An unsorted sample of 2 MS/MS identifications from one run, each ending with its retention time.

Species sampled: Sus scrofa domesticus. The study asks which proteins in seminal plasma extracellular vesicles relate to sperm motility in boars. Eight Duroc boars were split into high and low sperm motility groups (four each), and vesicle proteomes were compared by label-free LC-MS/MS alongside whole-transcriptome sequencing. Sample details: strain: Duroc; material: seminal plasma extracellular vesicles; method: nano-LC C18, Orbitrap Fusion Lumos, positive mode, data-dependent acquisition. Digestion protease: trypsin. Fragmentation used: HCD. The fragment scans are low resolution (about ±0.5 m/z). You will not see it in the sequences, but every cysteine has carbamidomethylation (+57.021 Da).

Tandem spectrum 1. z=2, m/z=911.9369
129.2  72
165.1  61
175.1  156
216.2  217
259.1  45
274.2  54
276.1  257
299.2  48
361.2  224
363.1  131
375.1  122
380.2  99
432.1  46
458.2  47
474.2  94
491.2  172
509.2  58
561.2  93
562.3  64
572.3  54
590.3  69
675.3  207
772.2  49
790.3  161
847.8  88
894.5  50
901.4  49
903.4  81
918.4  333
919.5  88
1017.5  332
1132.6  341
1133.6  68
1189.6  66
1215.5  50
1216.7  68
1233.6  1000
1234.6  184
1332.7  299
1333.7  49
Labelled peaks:
mz,ion
175.1,y1+
216.2,b2+
274.2,y2+
361.2,y3+
363.1,b3+
474.2,y4+ or b4-NH3+
491.2,b4+
509.2,y9++
561.2,y5+
572.3,b5-H2O+
590.3,b5+
675.3,y6+
790.3,y7+
901.4,y8-NH3+
918.4,y8+
919.5,y8+ isotope
1017.5,y9+
1132.6,y10+
1133.6,y10+ isotope
1215.5,y11-H2O+
1216.7,y11-NH3+
1233.6,y11+
1234.6,y11+ isotope
1332.7,y12+
1333.7,y12+ isotope
Assignment: SQM(ox)QVTDVQDNSISVR (confidence 0.99)
Elution time: 26.1 minutes

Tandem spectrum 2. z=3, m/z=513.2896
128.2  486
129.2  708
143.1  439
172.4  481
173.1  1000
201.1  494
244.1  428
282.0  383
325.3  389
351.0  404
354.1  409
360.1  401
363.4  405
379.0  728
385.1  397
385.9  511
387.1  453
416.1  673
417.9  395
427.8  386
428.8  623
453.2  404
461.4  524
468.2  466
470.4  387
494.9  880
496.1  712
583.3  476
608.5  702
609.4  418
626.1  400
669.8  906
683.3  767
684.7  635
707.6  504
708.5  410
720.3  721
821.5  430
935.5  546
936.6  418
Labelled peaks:
mz,ion
129.2,y1-H2O+
173.1,a2+
201.1,b2+
360.1,b7++
417.9,y11+++
461.4,y4+
468.2,y8++
608.5,y5+
626.1,y11++
669.8,y12++
707.6,y6+
720.3,y13++
935.5,y8+
936.6,y8+ isotope
Assignment: VTSTDVDIVFSKVK (confidence 0.99)
Elution time: 50.6 minutes